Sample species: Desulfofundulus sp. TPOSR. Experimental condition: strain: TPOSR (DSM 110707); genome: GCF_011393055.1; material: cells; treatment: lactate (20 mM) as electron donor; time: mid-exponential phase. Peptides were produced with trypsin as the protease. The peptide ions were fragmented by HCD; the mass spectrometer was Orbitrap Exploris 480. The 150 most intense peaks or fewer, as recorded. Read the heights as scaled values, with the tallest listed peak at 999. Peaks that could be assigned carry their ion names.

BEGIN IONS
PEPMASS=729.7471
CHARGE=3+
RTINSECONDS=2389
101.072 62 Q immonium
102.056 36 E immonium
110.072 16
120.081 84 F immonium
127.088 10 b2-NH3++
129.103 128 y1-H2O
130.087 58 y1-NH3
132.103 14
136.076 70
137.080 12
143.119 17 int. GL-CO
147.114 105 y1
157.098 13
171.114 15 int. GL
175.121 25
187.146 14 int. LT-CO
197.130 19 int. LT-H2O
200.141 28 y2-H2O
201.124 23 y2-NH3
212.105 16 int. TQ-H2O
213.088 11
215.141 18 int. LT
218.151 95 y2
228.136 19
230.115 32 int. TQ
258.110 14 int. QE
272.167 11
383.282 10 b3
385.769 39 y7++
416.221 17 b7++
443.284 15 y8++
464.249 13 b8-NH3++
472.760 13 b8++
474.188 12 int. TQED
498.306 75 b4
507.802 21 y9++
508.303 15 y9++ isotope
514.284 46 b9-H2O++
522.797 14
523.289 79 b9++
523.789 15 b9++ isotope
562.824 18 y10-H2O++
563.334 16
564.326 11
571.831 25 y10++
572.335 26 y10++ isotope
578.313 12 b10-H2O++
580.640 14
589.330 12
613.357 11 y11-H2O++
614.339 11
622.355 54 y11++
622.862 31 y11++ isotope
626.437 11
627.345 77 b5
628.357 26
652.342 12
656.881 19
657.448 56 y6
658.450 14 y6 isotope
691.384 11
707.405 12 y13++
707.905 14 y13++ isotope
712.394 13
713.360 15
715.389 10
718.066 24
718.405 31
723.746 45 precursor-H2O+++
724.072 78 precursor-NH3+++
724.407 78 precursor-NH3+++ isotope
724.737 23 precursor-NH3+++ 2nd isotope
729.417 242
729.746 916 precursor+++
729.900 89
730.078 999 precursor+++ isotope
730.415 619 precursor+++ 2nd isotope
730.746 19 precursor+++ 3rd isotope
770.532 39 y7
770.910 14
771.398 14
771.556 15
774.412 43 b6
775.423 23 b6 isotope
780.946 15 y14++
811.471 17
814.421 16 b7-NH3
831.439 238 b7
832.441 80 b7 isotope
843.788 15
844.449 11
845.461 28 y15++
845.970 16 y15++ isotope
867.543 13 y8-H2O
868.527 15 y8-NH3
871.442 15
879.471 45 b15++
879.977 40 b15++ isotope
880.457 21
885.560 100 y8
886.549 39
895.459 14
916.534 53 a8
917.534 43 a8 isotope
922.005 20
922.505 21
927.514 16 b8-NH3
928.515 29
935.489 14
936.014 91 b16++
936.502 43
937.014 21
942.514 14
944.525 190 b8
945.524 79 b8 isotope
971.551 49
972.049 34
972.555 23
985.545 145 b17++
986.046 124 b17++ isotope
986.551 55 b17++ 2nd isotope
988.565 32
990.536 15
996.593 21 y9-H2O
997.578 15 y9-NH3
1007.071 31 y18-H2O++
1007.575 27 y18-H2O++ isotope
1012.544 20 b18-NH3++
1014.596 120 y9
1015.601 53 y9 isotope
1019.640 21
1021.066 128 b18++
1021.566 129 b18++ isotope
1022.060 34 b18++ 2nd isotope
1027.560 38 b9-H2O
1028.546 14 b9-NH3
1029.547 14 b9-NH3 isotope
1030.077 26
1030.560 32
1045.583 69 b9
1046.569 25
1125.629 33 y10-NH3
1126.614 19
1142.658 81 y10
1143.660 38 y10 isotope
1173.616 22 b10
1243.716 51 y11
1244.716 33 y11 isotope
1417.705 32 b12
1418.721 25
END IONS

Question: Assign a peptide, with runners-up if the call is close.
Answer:
1) RLIDEFGLTQEDIARLVAK, confident

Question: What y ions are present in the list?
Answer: y1, y2, y6, y7, y8, y9, y10, y11, y13, y14 and y15.

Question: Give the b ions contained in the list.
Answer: b3, b4, b5, b6, b7, b8, b9, b10, b12, b15, b16, b17 and b18.